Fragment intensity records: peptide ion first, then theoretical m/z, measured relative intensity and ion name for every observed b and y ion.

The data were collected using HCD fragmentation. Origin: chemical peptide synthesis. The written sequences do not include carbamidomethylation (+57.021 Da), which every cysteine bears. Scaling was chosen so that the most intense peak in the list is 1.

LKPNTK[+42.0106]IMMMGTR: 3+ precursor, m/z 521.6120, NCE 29
#1 175.119; 0.08 <y1>
#2 242.186; 0.18 <b2>
#3 298.138; 0.03 <y5++>
#4 333.188; 0.44 <y3>
#5 362.721; 0.11 <b6++>
#6 363.658; 0.03 <y6++>
#7 419.263; 0.11 <b7++>
#8 464.229; 0.78 <y4>
#9 484.784; 0.03 <b8++>
#10 595.269; 1.00 <y5>
#11 661.325; 0.34 <y11++>
#12 724.435; 0.37 <b6>
#13 726.310; 0.97 <y6>
#14 837.519; 0.39 <b7>
#15 839.394; 0.30 <y7>
#16 968.560; 0.15 <b8>
#17 1099.600; 0.04 <b9>
#18 1110.547; 0.02 <y9>

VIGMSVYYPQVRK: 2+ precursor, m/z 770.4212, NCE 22
#1 147.113; 0.03 <y1>
#2 213.160; 0.13 <b2>
#3 270.181; 0.24 <b3>
#4 303.214; 0.08 <y2>
#5 401.222; 0.11 <b4>
#6 488.254; 0.16 <b5>
#7 570.314; 0.17 <y9++>
#8 587.322; 0.25 <b6>
#9 627.394; 0.89 <y5>
#10 635.834; 0.10 <y10++>
#11 664.345; 1.00 <y11++>
#12 697.368; 0.07 <b12++>
#13 720.887; 0.17 <y12++>
#14 750.385; 0.15 <b7>
#15 790.457; 0.72 <y6>
#16 913.449; 0.18 <b8>
#17 953.520; 0.95 <y7>
#18 1052.589; 0.34 <y8>
#19 1139.621; 0.57 <y9>
#20 1327.683; 0.33 <y11>

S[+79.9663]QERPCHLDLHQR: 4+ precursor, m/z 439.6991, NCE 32
#1 175.119; 0.23 <y1>
#2 220.622; 0.68 <y3++>
#3 277.164; 1.00 <y4++>
#4 303.178; 0.70 <y2>
#5 306.835; 0.03 <y7+++>
#6 334.677; 0.08 <y5++>
#7 391.219; 0.21 <y6++>
#8 392.529; 0.09 <y9+++>
#9 440.236; 0.79 <y3>
#10 444.563; 0.17 <y10+++>
#11 459.749; 0.19 <y7++>
#12 487.577; 0.51 <y11+++>
#13 539.764; 0.08 <y8++>
#14 553.320; 0.36 <y4>
#15 588.291; 0.10 <y9++>
#16 668.347; 0.62 <y5>
#17 781.432; 0.24 <y6>
#18 791.335; 0.11 <b12++>
#19 918.490; 0.03 <y7>

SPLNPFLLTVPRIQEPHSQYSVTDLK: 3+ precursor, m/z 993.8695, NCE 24
#1 147.113; 0.05 <y1>
#2 185.092; 0.08 <b2>
#3 260.197; 0.14 <y2>
#4 298.176; 0.15 <b3>
#5 412.219; 0.64 <b4>
#6 413.221; 0.12 <y7++>
#7 509.272; 0.03 <b5>
#8 637.822; 0.06 <y11++>
#9 656.340; 0.08 <b6>
#10 769.424; 0.09 <b7>
#11 882.508; 0.05 <b8>
#12 949.492; 0.23 <y16++>
#13 983.556; 0.05 <b9>
#14 999.026; 0.11 <y17++>
#15 1040.526; 0.05 <y9>
#16 1049.550; 0.32 <y18++>
#17 1106.092; 0.41 <y19++>
#18 1162.634; 0.14 <y20++>
#19 1236.168; 0.14 <y21++>
#20 1274.638; 0.06 <y11>
#21 1284.695; 1.00 <y22++>
#22 1341.716; 0.15 <y23++>
#23 1360.706; 0.08 <b24++>
#24 1398.258; 0.08 <y24++>

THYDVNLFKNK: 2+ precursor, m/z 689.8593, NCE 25
#1 239.114; 1.00 <b2>
#2 261.156; 0.27 <y2>
#3 389.251; 0.18 <y3>
#4 402.177; 0.27 <b3>
#5 517.204; 0.09 <b4>
#6 536.319; 0.09 <y4>
#7 616.807; 0.09 <b10++>
#8 639.336; 0.36 <y10++>
#9 763.446; 0.09 <y6>
#10 843.400; 0.09 <b7>
#11 862.515; 0.09 <y7>
#12 977.541; 0.27 <y8>
#13 990.468; 0.18 <b8>
#14 1118.563; 0.09 <b9>
#15 1140.605; 0.91 <y9>

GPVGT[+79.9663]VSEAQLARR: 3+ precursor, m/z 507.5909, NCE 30
#1 155.081; 1.00 <b2>
#2 175.119; 0.09 <y1>
#3 254.150; 0.17 <b3>
#4 311.171; 0.10 <b4>
#5 357.722; 0.10 <y6++>
#6 422.243; 0.05 <y7++>
#7 465.759; 0.56 <y8++>
#8 515.294; 0.53 <y9++>
#9 605.801; 0.03 <y10++>
#10 634.311; 0.45 <y11++>
#11 643.400; 0.03 <y5>
#12 683.846; 0.41 <y12++>
#13 714.437; 0.02 <y6>
#14 732.372; 0.02 <y13++>
#15 930.512; 0.01 <y8>

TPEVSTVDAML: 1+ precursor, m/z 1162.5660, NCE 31
#1 199.108; 0.30 <b2>
#2 328.150; 0.99 <b3>
#3 427.219; 1.00 <b4>
#4 514.251; 0.43 <b5>
#5 615.298; 0.25 <b6>
#6 714.367; 0.11 <b7>
#7 829.394; 0.50 <b8>
#8 900.431; 0.20 <b9>

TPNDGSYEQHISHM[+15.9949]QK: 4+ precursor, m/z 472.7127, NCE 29
#1 147.113; 0.09 <y1>
#2 199.108; 0.46 <b2>
#3 313.151; 0.04 <b3>
#4 323.652; 0.09 <y5++>
#5 342.171; 0.11 <y8+++>
#6 380.195; 0.20 <y6++>
#7 385.185; 0.09 <y9+++>
#8 422.207; 0.24 <y3>
#9 428.178; 0.28 <b4>
#10 439.540; 0.33 <y10+++>
#11 448.724; 0.50 <y7++>
#12 468.551; 0.09 <y11+++>
#13 485.199; 0.28 <b5>
#14 487.558; 0.11 <y12+++>
#15 512.753; 0.46 <y8++>
#16 525.900; 0.09 <y13+++>
#17 538.560; 0.11 <b14+++>
#18 559.266; 0.17 <y4>
#19 563.914; 0.07 <y14+++>
#20 572.231; 0.48 <b6>
#21 577.275; 1.00 <y9++>
#22 581.246; 0.04 <b15+++>
#23 596.265; 0.50 <y15+++>
#24 621.773; 0.04 <b11++>
#25 646.298; 0.41 <y5>
#26 658.806; 0.87 <y10++>
#27 702.322; 0.33 <y11++>
#28 730.833; 0.46 <y12++>
#29 735.294; 0.09 <b7>
#30 759.382; 0.17 <y6>
#31 788.346; 0.24 <y13++>
#32 845.368; 0.13 <y14++>
#33 864.337; 0.07 <b8>
#34 896.441; 0.09 <y7>